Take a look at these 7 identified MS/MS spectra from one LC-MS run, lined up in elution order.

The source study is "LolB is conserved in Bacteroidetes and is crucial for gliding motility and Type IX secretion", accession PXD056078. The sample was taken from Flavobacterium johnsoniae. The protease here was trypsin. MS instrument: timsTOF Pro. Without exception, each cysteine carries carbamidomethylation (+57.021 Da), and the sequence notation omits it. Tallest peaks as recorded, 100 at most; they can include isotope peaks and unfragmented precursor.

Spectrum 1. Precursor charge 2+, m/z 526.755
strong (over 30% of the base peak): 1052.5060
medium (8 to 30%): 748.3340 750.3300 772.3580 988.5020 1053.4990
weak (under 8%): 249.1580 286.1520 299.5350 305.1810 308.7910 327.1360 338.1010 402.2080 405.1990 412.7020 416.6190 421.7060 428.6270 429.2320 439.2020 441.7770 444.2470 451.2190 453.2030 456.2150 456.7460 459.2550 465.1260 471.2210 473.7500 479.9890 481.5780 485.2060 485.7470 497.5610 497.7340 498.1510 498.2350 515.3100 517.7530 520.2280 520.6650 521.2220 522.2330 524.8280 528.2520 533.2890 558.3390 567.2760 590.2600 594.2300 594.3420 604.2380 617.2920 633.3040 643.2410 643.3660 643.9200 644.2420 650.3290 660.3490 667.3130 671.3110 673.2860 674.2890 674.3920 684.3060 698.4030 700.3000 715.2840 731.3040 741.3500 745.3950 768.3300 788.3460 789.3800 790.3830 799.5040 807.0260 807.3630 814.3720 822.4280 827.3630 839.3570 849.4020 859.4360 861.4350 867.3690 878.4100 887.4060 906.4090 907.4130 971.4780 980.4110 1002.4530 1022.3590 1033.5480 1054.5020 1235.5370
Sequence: RTM(+15.99)DIDGTK [highly likely, 90%]
Bonds covered: 5 of 8; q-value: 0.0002; Measured neutral mass: 1051.495 Da
Fragment annotation: 305.1810 is y3 | 402.2080 is y4-H2O | 405.1990 is b3 | 517.7530 is precursor-H2O^2 | 520.2280 is b4 | 533.2890 is y5 | 633.3040 is b5 | 731.3040 is b6-NH3 | 748.3340 is b6 | 788.3460 is b7-NH3 | 878.4100 is y8-H2O | 906.4090 is b8 | 907.4130 is b8 iso1

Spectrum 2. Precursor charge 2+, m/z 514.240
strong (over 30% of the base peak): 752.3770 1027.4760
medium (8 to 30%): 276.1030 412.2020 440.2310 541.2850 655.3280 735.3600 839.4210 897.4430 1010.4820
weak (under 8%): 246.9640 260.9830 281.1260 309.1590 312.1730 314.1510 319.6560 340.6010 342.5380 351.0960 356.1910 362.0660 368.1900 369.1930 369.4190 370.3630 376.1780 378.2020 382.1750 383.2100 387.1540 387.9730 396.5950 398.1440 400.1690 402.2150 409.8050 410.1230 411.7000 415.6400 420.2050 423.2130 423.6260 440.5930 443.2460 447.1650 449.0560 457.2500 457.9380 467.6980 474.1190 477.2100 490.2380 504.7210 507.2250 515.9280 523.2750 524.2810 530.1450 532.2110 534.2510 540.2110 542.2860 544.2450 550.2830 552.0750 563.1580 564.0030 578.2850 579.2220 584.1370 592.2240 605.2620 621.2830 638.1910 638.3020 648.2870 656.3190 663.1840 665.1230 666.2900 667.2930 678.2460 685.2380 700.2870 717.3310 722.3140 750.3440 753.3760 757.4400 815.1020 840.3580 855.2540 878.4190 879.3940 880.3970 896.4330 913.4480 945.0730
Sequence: MGSPNTGAHR [almost certain, 99%]
Bonds covered: 8 of 9; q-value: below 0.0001; Measured neutral mass: 1026.465 Da
Fragment annotation: 276.1030 is b3 | 312.1730 is y2 | 319.6560 is y6-NH3^2 | 383.2100 is y3 | 411.7000 is y8-NH3^2 | 420.2050 is y8^2 | 423.2130 is y4-NH3 | 440.2310 is y4 | 523.2750 is y5-H2O | 524.2810 is y5-H2O iso1 | 541.2850 is y5 | 542.2860 is y5 iso1 | 638.3020 is y6-NH3 | 655.3280 is y6 | 735.3600 is y7-NH3 | 752.3770 is y7 | 753.3760 is y7 iso1 | 839.4210 is y8 | 878.4190 is y9-H2O | 879.3940 is y9-NH3 | 880.3970 is y9-NH3 iso1 | 896.4330 is y9 | 1027.4760 is precursor

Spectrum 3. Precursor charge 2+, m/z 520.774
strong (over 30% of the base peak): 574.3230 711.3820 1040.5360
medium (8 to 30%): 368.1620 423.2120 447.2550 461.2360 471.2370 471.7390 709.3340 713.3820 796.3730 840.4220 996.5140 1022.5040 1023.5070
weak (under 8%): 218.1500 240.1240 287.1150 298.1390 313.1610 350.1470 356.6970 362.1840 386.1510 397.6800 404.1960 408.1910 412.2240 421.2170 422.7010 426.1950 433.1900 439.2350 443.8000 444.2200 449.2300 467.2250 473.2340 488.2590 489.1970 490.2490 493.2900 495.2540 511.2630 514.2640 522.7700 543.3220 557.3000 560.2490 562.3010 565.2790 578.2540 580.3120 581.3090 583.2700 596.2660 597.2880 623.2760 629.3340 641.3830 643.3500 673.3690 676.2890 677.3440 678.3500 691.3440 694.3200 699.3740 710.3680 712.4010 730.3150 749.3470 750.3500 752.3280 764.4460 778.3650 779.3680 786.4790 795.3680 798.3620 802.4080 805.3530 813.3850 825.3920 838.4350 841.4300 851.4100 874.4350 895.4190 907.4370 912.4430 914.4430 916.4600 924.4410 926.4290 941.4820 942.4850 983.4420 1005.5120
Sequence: VTEHIENAK [almost certain, 99%]
Bonds covered: 6 of 8; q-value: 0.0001; Measured neutral mass: 1039.533 Da
Fragment annotation: 218.1500 is y2 | 461.2360 is y4 | 467.2250 is b4 | 471.2370 is y8^2 | 557.3000 is y5-NH3 | 562.3010 is b5-H2O | 574.3230 is y5 | 580.3120 is b5 | 691.3440 is b6-H2O | 711.3820 is y6 | 840.4220 is y7 | 841.4300 is y7 iso1 | 924.4410 is y8-NH3 | 941.4820 is y8 | 942.4850 is y8 iso1 | 1040.5360 is precursor

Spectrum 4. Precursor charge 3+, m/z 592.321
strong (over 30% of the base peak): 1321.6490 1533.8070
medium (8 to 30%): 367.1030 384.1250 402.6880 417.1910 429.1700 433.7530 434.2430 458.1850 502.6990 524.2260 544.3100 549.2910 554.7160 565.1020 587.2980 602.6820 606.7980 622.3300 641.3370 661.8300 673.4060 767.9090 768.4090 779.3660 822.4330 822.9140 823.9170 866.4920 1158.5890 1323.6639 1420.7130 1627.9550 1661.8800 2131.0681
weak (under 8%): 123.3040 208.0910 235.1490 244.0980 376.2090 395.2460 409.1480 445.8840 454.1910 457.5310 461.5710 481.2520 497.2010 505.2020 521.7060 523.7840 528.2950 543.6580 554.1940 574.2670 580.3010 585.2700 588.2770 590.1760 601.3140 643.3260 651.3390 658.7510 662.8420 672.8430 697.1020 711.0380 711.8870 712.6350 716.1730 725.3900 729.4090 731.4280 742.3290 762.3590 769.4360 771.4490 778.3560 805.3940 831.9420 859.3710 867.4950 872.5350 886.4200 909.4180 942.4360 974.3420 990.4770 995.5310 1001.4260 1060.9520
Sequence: LQIVYYEHGKPQTAK [almost certain, 99%]
Bonds covered: 8 of 14; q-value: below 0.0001; Measured neutral mass: 1773.941 Da
Fragment annotation: 433.7530 is y8^2 | 544.3100 is y5 | 822.4330 is y14-H2O^2 | 822.9140 is y14-NH3^2 | 866.4920 is y8 | 867.4950 is y8 iso1 | 995.5310 is y9 | 1158.5890 is y10 | 1321.6490 is y11 | 1420.7130 is y12 | 1533.8070 is y13 | 1661.8800 is y14

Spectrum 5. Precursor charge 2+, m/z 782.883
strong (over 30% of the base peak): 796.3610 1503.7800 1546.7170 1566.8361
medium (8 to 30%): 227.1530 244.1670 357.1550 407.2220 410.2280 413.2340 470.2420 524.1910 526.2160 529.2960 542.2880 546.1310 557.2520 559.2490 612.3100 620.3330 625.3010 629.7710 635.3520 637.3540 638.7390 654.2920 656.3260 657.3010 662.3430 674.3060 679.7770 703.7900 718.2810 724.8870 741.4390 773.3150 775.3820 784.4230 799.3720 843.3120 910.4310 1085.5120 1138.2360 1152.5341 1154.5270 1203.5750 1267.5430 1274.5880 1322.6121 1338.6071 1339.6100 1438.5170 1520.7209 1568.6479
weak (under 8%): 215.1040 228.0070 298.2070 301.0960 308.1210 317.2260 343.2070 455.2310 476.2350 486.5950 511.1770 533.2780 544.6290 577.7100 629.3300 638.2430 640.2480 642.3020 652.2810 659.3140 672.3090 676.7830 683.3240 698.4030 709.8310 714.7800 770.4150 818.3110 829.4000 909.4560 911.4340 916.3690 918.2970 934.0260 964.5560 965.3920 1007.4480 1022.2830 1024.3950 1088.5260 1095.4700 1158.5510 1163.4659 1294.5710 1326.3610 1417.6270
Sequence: ILADENLGNM(+15.99)AYPK [almost certain, 99%]
Bonds covered: 9 of 13; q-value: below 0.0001; Measured neutral mass: 1563.751 Da
Fragment annotation: 244.1670 is y2 | 298.2070 is b3 | 407.2220 is y3 | 413.2340 is b4 | 455.2310 is y8^2 | 542.2880 is b5 | 625.3010 is y5 | 656.3260 is b6 | 796.3610 is y7 | 909.4560 is y8 | 1152.5341 is y10 | 1158.5510 is b11 | 1267.5430 is y11 | 1338.6071 is y12 | 1339.6100 is y12 iso1

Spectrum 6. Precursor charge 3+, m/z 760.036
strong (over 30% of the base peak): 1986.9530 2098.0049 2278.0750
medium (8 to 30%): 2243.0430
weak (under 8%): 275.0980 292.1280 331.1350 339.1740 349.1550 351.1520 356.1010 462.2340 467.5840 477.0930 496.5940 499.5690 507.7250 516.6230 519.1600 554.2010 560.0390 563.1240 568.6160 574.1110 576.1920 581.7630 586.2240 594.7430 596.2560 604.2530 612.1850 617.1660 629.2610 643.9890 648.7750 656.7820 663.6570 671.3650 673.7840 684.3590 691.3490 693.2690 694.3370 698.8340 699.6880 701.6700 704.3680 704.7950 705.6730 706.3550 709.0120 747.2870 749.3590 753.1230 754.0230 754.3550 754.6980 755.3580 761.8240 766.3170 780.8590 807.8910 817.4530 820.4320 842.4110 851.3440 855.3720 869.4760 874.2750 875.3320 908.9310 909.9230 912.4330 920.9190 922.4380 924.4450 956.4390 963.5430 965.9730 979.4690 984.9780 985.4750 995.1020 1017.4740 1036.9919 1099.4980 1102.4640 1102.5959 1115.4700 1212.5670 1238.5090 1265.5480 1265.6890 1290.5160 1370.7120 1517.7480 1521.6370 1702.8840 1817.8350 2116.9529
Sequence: YQGIDSPHDYGEVLHTGYVK [highly likely, 90%]
Bonds covered: 9 of 19; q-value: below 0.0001; Measured neutral mass: 2277.086 Da
Fragment annotation: 275.0980 is b2-NH3 | 292.1280 is b2 | 331.1350 is b3-H2O | 349.1550 is b3 | 462.2340 is b4 | 704.3680 is y6 | 705.6730 is y19^3 | 754.0230 is precursor-H2O^3 | 754.3550 is precursor-H2O^3 iso1 | 807.8910 is y14^2 | 817.4530 is y7 | 842.4110 is y15-H2O^2 | 908.9310 is y16^2 | 984.9780 is y18-H2O^2 | 985.4750 is y18-NH3^2 | 1102.5959 is y10 | 1517.7480 is y13 | 1986.9530 is y18 | 2098.0049 is y19-NH3 | 2278.0750 is precursor

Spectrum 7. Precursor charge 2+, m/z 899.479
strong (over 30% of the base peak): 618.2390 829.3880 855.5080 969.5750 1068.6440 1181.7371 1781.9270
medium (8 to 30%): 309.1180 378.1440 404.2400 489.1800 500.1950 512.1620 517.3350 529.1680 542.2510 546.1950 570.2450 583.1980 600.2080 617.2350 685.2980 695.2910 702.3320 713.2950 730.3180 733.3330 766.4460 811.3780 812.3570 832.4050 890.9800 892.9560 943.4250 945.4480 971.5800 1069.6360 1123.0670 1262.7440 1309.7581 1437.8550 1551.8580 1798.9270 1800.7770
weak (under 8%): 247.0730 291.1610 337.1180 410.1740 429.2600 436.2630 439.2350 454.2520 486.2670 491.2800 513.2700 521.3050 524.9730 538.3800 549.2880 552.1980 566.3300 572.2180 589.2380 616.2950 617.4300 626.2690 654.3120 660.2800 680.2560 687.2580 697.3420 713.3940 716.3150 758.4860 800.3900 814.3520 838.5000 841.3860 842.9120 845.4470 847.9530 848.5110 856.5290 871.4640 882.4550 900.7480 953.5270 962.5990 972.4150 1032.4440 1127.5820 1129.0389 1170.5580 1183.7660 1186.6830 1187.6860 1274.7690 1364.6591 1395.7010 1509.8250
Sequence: DMNQGAIVNPLQLISGK [almost certain, 99%]
Bonds covered: 11 of 16; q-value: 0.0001; Measured neutral mass: 1796.943 Da
Fragment annotation: 247.0730 is b2 | 291.1610 is y3 | 489.1800 is b4 | 517.3350 is y5 | 529.1680 is b5-NH3 | 546.1950 is b5 | 589.2380 is a6 | 600.2080 is b6-NH3 | 617.2350 is b6 | 713.2950 is b7-NH3 | 730.3180 is b7 | 758.4860 is y7 | 811.3780 is b8-H2O | 812.3570 is b8-NH3 | 829.3880 is b8 | 838.5000 is y8-NH3 | 890.9800 is precursor-NH3^2 | 943.4250 is b9 | 969.5750 is y9 | 1068.6440 is y10 | 1181.7371 is y11 | 1309.7581 is y13 | 1437.8550 is y14 | 1551.8580 is y15